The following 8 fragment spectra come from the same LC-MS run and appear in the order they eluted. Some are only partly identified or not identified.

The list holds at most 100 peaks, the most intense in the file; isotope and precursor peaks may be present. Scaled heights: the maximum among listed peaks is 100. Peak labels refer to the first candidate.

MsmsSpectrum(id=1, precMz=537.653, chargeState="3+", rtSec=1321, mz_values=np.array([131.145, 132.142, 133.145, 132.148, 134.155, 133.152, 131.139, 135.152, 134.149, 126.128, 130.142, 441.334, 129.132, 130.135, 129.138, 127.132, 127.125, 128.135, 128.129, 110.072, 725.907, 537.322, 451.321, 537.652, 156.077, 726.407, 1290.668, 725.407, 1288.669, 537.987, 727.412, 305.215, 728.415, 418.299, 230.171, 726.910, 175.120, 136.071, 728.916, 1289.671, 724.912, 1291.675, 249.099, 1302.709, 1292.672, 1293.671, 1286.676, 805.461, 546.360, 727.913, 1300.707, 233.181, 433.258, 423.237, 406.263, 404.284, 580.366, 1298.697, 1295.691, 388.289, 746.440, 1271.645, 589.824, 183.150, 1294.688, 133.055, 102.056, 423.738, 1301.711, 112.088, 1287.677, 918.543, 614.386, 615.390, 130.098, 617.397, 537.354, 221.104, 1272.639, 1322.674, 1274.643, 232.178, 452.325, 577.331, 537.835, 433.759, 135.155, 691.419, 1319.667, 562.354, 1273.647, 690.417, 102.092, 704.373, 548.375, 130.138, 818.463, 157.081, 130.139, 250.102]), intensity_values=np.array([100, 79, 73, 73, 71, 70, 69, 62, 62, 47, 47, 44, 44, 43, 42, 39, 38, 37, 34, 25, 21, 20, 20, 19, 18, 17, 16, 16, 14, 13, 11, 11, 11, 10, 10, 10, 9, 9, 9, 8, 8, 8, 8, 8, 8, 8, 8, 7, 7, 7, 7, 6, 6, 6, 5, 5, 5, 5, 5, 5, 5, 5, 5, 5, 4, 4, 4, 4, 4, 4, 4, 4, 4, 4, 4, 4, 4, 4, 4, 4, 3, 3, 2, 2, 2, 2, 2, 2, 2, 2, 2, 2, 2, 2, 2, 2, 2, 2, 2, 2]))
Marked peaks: 451.321 y(1) +K[TMTpro], 580.366 y(2) +E, 433.258 y(4)²⁺ +ER, 418.299 b(1) +[TMTpro]-L, 546.360 b(2) +Q, 617.397 b(3) +A, 746.440 b(4) +E, 562.354 y(2)-H2O, 537.652 parent³⁺, 102.056 immonium E, 112.088 immonium R-NH3, 305.215 cleaved tag, 126.128 reporter ion, 127.125 reporter ion, 127.132 reporter ion, 128.129 reporter ion, 128.135 reporter ion, 129.132 reporter ion, 129.138 reporter ion, 130.135 reporter ion, 130.138 reporter ion, 130.139 reporter ion, 130.142 reporter ion, 131.139 reporter ion, 131.145 reporter ion, 132.142 reporter ion, 132.148 reporter ion, 133.145 reporter ion, 133.152 reporter ion, 134.149 reporter ion, 134.155 reporter ion, 135.152 reporter ion, 135.155 reporter ion, 433.759 y(4)²⁺+i, 452.325 y(1)+i, 537.987 parent³⁺+i
Proposed peptides:
  [TMTpro]-LQAEEREK[TMTpro], probability 0.90
Theoretical neutral mass: 1609.9285 Da
Share of listed intensity explained: 71%

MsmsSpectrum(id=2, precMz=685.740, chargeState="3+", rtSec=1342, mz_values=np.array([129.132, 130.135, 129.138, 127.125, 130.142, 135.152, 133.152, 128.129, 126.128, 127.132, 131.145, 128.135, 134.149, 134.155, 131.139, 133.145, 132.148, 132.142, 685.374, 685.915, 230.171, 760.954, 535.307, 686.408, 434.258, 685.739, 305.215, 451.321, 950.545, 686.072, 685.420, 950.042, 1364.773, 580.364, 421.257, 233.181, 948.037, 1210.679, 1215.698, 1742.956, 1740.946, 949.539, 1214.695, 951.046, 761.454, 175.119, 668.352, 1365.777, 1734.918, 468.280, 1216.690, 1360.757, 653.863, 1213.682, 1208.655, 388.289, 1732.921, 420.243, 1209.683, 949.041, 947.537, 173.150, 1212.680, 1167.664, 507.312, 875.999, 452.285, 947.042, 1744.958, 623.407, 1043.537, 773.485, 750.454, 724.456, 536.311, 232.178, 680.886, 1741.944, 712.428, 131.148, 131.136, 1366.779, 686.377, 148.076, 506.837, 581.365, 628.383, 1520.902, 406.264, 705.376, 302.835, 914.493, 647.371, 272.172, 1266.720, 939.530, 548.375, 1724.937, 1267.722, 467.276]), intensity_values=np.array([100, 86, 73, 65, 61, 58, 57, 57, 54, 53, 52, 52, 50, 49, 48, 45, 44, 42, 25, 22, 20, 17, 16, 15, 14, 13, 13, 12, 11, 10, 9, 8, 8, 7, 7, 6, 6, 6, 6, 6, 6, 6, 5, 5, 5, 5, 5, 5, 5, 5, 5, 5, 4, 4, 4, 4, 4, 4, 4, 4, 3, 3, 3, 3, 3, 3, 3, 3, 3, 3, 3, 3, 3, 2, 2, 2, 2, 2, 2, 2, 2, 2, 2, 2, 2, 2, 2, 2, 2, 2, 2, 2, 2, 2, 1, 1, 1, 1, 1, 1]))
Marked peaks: 451.321 y(1) +K[TMTpro], 580.364 y(2) +E, 506.837 y(3)²⁺ +K[TMTpro], 628.383 y(5)²⁺ +NE, 712.428 y(7)²⁺ +PA, 1520.902 y(8) +P, 760.954 y(8)²⁺, 434.258 b(1) +[TMTpro]-E, 535.307 b(2) +T, 914.493 b(6), 1043.537 b(7) +E, 406.264 a(1), 507.312 a(2), 685.739 parent³⁺, 305.215 cleaved tag, 126.128 reporter ion, 127.125 reporter ion, 127.132 reporter ion, 128.129 reporter ion, 128.135 reporter ion, 129.132 reporter ion, 129.138 reporter ion, 130.135 reporter ion, 130.142 reporter ion, 131.136 reporter ion, 131.139 reporter ion, 131.145 reporter ion, 131.148 reporter ion, 132.142 reporter ion, 132.148 reporter ion, 133.145 reporter ion, 133.152 reporter ion, 134.149 reporter ion, 134.155 reporter ion, 135.152 reporter ion, 536.311 b(2)+i, 581.365 y(2)+i, 686.072 parent³⁺+i, 686.408 parent³⁺+2i, 761.454 y(8)²⁺+i
Proposed peptides:
  [TMTpro]-ETPPANEK[TMTpro]EK[TMTpro], probability 0.99
Theoretical neutral mass: 2054.1830 Da
Share of listed intensity explained: 81%

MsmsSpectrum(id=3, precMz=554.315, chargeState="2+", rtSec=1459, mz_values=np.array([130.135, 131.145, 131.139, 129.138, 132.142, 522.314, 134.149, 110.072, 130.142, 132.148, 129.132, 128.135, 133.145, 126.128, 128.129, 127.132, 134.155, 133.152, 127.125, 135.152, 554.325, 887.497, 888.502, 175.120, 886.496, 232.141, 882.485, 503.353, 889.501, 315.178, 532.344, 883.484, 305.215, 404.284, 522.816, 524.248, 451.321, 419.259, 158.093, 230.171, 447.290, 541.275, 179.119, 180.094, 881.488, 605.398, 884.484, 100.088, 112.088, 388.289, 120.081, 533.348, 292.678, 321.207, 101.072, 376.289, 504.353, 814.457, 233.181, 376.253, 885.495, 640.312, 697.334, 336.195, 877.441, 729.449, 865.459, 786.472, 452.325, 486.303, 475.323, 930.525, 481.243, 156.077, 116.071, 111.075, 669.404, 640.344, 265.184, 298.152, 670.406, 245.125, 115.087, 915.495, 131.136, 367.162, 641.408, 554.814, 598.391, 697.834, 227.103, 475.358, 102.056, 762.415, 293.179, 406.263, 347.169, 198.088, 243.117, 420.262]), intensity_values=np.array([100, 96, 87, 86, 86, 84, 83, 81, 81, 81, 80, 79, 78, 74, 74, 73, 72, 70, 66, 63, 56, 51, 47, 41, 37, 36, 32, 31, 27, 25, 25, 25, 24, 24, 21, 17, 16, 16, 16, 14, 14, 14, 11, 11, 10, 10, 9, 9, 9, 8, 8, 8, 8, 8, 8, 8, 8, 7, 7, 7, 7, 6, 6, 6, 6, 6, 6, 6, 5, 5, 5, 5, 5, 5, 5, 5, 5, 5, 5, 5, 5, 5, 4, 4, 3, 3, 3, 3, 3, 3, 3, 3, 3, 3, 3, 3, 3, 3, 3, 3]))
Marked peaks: 175.120 y(1) +R, 404.284 b(1) +[TMTpro]-V, 503.353 b(2) +V, 729.449 b(4) +PE, 786.472 b(5) +G, 158.093 y(1)-NH3, 315.178 y(3)-CH4SO, 541.275 y(5)-CH4SO, 640.344 y(6)-CH4SO, 915.495 b(6)-H2O, 376.289 a(1), 475.358 a(2), 522.314 parent-CH4SO²⁺, 102.056 immonium E, 112.088 immonium R-NH3, 305.215 cleaved tag, 126.128 reporter ion, 127.125 reporter ion, 127.132 reporter ion, 128.129 reporter ion, 128.135 reporter ion, 129.132 reporter ion, 129.138 reporter ion, 130.135 reporter ion, 130.142 reporter ion, 131.136 reporter ion, 131.139 reporter ion, 131.145 reporter ion, 132.142 reporter ion, 132.148 reporter ion, 133.145 reporter ion, 133.152 reporter ion, 134.149 reporter ion, 134.155 reporter ion, 135.152 reporter ion, 504.353 b(2)+i, 522.816 parent-CH4SO²⁺+i
Proposed peptides:
  [TMTpro]-VVPEGM[Oxidation]R, probability 0.90
Theoretical neutral mass: 1106.6079 Da
Share of listed intensity explained: 70%

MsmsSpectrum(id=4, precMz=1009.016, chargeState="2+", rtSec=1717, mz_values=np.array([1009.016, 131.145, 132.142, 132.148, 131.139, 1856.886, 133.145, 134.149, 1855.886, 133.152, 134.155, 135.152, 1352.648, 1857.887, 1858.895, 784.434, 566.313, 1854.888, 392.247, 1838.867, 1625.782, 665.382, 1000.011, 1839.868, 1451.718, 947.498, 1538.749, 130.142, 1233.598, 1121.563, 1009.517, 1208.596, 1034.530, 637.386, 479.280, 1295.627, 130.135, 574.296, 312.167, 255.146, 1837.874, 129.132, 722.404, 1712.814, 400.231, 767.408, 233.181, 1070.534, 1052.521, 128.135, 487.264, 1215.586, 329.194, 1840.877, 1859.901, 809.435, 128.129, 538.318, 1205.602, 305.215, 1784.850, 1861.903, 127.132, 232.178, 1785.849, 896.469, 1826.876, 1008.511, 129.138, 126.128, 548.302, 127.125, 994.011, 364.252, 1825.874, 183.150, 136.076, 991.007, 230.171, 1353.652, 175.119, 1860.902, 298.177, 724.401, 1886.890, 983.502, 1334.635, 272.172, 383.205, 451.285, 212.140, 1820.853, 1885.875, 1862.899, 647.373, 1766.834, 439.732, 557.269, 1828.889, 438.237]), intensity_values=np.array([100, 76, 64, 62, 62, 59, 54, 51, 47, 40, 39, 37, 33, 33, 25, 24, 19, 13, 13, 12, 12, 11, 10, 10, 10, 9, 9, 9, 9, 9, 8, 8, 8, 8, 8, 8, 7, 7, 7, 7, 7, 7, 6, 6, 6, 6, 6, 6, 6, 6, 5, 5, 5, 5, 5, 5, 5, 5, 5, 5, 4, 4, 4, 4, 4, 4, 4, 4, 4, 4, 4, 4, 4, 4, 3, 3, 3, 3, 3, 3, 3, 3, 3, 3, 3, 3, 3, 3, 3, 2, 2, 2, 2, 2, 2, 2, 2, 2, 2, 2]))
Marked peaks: 175.119 y(1) +R, 272.172 y(2) +P, 329.194 y(3) +G, 400.231 y(4) +A, 487.264 y(5) +S, 574.296 y(6) +S, 784.434 y(8) +PI, 947.498 y(9) +Y, 1034.530 y(10) +S, 1121.563 y(11) +S, 1208.596 y(12) +S, 1295.627 y(13) +S, 1352.648 y(14) +G, 1451.718 y(15) +V, 1538.749 y(16) +S, 1625.782 y(17) +S, 392.247 b(1) +[TMTpro]-S, 479.280 b(2) +S, 566.313 b(3) +S, 665.382 b(4) +V, 722.404 b(5) +G, 809.435 b(6) +S, 896.469 b(7) +S, 983.502 b(8) +S, 1070.534 b(9) +S, 1233.598 b(10) +Y, 255.146 y(2)-NH3, 312.167 y(3)-NH3, 383.205 y(4)-NH3, 557.269 y(6)-NH3, 767.408 y(8)-NH3, 1334.635 y(14)-H2O, 548.302 b(3)-H2O, 647.373 b(4)-H2O, 1052.521 b(9)-H2O, 1215.586 b(10)-H2O, 364.252 a(1), 451.285 a(2), 538.318 a(3), 637.386 a(4), 1205.602 a(10), 1000.011 parent-H2O²⁺, 1009.016 parent²⁺, 298.177 internal PIS, 136.076 immonium Y, 305.215 cleaved tag, 126.128 reporter ion, 127.125 reporter ion, 127.132 reporter ion, 128.129 reporter ion, 128.135 reporter ion, 129.132 reporter ion, 129.138 reporter ion, 130.135 reporter ion, 130.142 reporter ion, 131.139 reporter ion, 131.145 reporter ion, 132.142 reporter ion, 132.148 reporter ion, 133.145 reporter ion, 133.152 reporter ion, 134.149 reporter ion, 134.155 reporter ion, 135.152 reporter ion, 1009.517 parent²⁺+i, 1353.652 y(14)+i
Proposed peptides:
  [TMTpro]-SSSVGSSSSYPISSAGPR, probability 0.99
Theoretical neutral mass: 2016.0085 Da
Share of listed intensity explained: 77%

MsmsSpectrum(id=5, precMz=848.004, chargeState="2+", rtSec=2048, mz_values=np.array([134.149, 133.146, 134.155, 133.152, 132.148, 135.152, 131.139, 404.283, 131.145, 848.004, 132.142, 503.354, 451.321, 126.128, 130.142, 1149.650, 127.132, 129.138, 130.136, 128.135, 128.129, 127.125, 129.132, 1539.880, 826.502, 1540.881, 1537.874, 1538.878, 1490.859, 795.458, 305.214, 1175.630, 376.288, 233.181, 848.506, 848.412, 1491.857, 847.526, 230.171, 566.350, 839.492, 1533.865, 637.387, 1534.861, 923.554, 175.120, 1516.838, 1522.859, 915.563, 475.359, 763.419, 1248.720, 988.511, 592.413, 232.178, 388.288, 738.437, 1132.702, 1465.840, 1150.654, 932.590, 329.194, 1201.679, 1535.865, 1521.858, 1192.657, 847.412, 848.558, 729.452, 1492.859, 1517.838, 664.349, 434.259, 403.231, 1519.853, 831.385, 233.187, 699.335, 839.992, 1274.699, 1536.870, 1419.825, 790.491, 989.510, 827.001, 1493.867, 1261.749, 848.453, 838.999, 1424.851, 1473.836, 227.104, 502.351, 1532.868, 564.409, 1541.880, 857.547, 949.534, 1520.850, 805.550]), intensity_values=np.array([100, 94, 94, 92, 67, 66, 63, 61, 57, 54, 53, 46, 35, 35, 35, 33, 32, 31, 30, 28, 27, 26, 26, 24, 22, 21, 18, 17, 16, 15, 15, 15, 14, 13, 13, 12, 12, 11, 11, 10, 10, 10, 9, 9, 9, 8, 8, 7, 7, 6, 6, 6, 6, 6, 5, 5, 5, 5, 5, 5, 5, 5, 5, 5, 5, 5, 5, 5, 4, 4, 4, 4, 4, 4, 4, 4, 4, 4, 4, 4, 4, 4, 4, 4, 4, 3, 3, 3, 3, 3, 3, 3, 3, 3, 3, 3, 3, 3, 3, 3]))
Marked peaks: 566.350 y(2) +K[TMTpro]D, 932.590 y(5) +PLR, 1132.702 y(7) +TV, 1261.749 y(8) +E, 434.259 b(1) +[TMTpro]-E, 664.349 b(3) +ET, 763.419 b(4) +V, 915.563 y(5)-NH3, 838.999 parent-H2O²⁺, 839.492 parent-NH3²⁺, 848.004 parent²⁺, 305.214 cleaved tag, 126.128 reporter ion, 127.125 reporter ion, 127.132 reporter ion, 128.129 reporter ion, 128.135 reporter ion, 129.132 reporter ion, 129.138 reporter ion, 130.136 reporter ion, 130.142 reporter ion, 131.139 reporter ion, 131.145 reporter ion, 132.142 reporter ion, 132.148 reporter ion, 133.146 reporter ion, 133.152 reporter ion, 134.149 reporter ion, 134.155 reporter ion, 135.152 reporter ion, 839.992 parent-NH3²⁺+i, 848.506 parent²⁺+i
Proposed peptides:
  [TMTpro]-EETVPLRK[TMTpro]D, probability 0.90
Theoretical neutral mass: 1693.9860 Da
Share of listed intensity explained: 63%

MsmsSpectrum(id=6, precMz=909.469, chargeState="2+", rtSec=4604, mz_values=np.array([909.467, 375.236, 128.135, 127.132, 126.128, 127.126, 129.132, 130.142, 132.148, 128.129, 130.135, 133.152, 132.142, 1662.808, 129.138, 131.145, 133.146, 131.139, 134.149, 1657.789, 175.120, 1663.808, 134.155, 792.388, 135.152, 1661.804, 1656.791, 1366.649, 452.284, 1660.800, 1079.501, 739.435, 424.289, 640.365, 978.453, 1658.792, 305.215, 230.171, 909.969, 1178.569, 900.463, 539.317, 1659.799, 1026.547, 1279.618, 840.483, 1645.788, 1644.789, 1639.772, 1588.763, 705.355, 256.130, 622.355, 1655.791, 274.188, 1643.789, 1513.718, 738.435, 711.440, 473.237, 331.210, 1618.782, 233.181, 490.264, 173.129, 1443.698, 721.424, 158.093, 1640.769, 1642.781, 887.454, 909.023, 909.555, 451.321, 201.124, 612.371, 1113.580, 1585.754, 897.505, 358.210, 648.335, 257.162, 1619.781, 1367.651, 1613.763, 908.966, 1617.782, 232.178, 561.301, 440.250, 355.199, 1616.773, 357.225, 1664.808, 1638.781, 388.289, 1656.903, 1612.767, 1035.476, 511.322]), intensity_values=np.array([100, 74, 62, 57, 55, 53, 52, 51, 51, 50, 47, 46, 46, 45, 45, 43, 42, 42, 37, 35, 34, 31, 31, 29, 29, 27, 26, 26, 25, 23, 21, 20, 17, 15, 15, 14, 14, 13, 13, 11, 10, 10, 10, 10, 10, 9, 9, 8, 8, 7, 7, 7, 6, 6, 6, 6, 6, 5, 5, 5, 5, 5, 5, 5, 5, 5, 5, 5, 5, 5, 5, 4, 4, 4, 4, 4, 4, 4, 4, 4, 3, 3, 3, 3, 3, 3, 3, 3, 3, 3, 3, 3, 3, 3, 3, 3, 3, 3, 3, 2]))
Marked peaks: 175.120 y(1) +R, 274.188 y(2) +V, 375.236 y(3) +T, 490.264 y(4) +D, 561.301 y(5) +A, 648.335 y(6) +S, 705.355 y(7) +G, 792.388 y(8) +S, 978.453 y(10) +GE, 1079.501 y(11) +T, 1178.569 y(12) +V, 1279.618 y(13) +T, 1366.649 y(14) +S, 452.284 b(1) +[TMTpro]-F, 539.317 b(2) +S, 640.365 b(3) +T, 739.435 b(4) +V, 840.483 b(5) +T, 897.505 b(6) +G, 1026.547 b(7) +E, 1113.580 b(8) +S, 1443.698 b(12), 158.093 y(1)-NH3, 257.162 y(2)-NH3, 357.225 y(3)-H2O, 358.210 y(3)-NH3, 473.237 y(4)-NH3, 622.355 b(3)-H2O, 721.424 b(4)-H2O, 424.289 a(1), 511.322 a(2), 612.371 a(3), 711.440 a(4), 900.463 parent-H2O²⁺, 909.467 parent²⁺, 173.129 internal TV-CO, 201.124 internal TV, 305.215 cleaved tag, 126.128 reporter ion, 127.126 reporter ion, 127.132 reporter ion, 128.129 reporter ion, 128.135 reporter ion, 129.132 reporter ion, 129.138 reporter ion, 130.135 reporter ion, 130.142 reporter ion, 131.139 reporter ion, 131.145 reporter ion, 132.142 reporter ion, 132.148 reporter ion, 133.146 reporter ion, 133.152 reporter ion, 134.149 reporter ion, 134.155 reporter ion, 135.152 reporter ion, 909.969 parent²⁺+i, 1367.651 y(14)+i
Proposed peptides:
  [TMTpro]-FSTVTGESGSADTVR, probability 0.99
Theoretical neutral mass: 1816.9128 Da
Share of listed intensity explained: 79%

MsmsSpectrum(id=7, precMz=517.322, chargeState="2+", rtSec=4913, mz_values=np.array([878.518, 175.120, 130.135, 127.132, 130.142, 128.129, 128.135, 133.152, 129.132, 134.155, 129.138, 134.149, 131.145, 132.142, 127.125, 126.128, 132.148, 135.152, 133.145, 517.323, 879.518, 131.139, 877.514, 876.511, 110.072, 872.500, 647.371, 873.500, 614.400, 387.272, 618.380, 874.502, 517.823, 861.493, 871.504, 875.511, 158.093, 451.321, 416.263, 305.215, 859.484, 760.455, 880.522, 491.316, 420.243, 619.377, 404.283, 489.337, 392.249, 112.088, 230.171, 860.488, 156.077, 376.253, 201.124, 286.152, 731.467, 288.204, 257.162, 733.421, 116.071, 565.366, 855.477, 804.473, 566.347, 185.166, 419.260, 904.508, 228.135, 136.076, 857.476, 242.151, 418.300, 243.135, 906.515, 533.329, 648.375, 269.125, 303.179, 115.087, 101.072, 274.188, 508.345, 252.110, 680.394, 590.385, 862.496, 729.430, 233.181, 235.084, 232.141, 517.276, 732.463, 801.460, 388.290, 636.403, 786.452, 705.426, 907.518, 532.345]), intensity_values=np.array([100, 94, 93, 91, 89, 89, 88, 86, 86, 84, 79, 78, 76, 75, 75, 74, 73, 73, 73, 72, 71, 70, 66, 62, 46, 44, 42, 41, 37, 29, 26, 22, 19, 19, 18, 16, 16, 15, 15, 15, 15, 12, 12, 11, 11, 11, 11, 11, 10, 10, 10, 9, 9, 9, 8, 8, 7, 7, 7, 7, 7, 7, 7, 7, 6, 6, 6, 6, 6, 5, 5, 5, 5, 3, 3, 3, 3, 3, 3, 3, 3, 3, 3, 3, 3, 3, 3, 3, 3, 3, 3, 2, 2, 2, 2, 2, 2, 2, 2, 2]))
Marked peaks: 175.120 y(1) +R, 288.204 y(2) +L, 387.272 y(3) +V, 376.253 b(1) +[TMTpro]-A, 532.345 b(3) +VG, 647.371 b(4) +D, 158.093 y(1)-NH3, 619.377 a(4), 517.323 parent²⁺, 112.088 immonium R-NH3, 305.215 cleaved tag, 126.128 reporter ion, 127.125 reporter ion, 127.132 reporter ion, 128.129 reporter ion, 128.135 reporter ion, 129.132 reporter ion, 129.138 reporter ion, 130.135 reporter ion, 130.142 reporter ion, 131.139 reporter ion, 131.145 reporter ion, 132.142 reporter ion, 132.148 reporter ion, 133.145 reporter ion, 133.152 reporter ion, 134.149 reporter ion, 134.155 reporter ion, 135.152 reporter ion, 517.823 parent²⁺+i, 648.375 b(4)+i
Proposed peptides:
  [TMTpro]-AVGDVLR, probability 0.70
  [TMTpro]-AAAELVR, probability 0.05

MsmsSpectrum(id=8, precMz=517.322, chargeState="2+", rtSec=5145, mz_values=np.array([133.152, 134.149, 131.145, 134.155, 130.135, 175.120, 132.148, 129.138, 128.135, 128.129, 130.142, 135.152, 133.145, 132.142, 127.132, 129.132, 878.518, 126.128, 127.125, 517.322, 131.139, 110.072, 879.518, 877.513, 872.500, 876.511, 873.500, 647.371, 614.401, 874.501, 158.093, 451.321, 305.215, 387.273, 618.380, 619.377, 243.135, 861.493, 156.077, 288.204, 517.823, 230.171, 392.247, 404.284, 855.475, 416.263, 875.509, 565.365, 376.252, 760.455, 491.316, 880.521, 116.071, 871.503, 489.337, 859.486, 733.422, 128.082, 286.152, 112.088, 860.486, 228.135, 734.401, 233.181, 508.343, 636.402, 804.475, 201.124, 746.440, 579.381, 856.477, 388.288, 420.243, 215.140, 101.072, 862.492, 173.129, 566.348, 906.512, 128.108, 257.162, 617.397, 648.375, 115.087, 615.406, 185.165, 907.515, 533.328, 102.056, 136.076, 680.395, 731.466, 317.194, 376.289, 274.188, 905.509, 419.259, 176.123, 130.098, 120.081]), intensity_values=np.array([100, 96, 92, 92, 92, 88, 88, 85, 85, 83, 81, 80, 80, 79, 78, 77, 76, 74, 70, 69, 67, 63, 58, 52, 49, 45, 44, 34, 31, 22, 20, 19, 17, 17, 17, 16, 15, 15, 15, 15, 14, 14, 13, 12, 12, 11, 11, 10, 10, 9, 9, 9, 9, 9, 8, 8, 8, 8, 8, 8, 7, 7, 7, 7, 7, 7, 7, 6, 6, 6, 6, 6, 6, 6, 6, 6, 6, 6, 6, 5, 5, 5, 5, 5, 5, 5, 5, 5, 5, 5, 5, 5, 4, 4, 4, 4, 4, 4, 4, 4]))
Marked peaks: 175.120 y(1) +R, 274.188 y(2) +V, 416.263 y(4) +AA, 376.252 b(1) +[TMTpro]-A, 489.337 b(2) +L, 618.380 b(3) +E, 760.455 b(5) +AA, 158.093 y(1)-NH3, 257.162 y(2)-NH3, 517.322 parent²⁺, 102.056 immonium E, 112.088 immonium R-NH3, 305.215 cleaved tag, 126.128 reporter ion, 127.125 reporter ion, 127.132 reporter ion, 128.129 reporter ion, 128.135 reporter ion, 129.132 reporter ion, 129.138 reporter ion, 130.135 reporter ion, 130.142 reporter ion, 131.139 reporter ion, 131.145 reporter ion, 132.142 reporter ion, 132.148 reporter ion, 133.145 reporter ion, 133.152 reporter ion, 134.149 reporter ion, 134.155 reporter ion, 135.152 reporter ion, 176.123 y(1)+i, 517.823 parent²⁺+i
Proposed peptides:
  [TMTpro]-ALEAAVR, probability 0.30
  [TMTpro]-AAAELVR, probability 0.25

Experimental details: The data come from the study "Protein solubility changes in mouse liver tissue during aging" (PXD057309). The sample under study is from Mus musculus. The sample: run type: fraction series; material: liver; fraction: 31. Proteolytic enzyme: trypsin. Acquired on Orbitrap Exploris 480 with HCD.